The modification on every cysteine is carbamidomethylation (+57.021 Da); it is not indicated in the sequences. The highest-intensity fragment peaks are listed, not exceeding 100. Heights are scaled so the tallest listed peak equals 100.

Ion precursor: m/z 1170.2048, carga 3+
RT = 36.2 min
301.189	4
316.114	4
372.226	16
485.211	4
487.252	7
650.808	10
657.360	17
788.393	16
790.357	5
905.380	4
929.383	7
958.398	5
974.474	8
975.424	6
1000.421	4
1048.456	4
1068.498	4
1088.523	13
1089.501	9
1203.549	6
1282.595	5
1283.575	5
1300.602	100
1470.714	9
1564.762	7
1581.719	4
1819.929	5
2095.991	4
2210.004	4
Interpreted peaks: 301.19 (y3), 316.11 (int(EEG)), 372.23 (y4), 487.25 (y5), 650.81 (y12^2), 657.36 (y7), 788.39 (y8), 958.40 (b9-17), 974.47 (y9), 975.42 (b9), 1048.46 (b19^2), 1088.52 (y10), 1203.55 (y11), 1282.60 (y12-18), 1283.58 (y12-17), 1300.60 (y12), 1470.71 (y14), 1564.76 (b14), 1581.72 (y15-18)
Possible sequences:
* IADNFDNNANTKFVTDEEGIPDNWMGLDAGPK: 0.90
Molecular formula: C152H226N40O54S; Theoretical neutral mass: 3507.5889 Da; Precursor mass error: +1.1 ppm; Intensity explained: 83%; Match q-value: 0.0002

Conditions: Sample details: organism: Plasmodium falciparum; strain: NF54; extract: streptavidin pull-down of biotinylated proteins; method: nanoLC-MS/MS Orbitrap Exploris 480 DDA positive mode. The digest was prepared with trypsin. MS/MS fragmentation: HCD.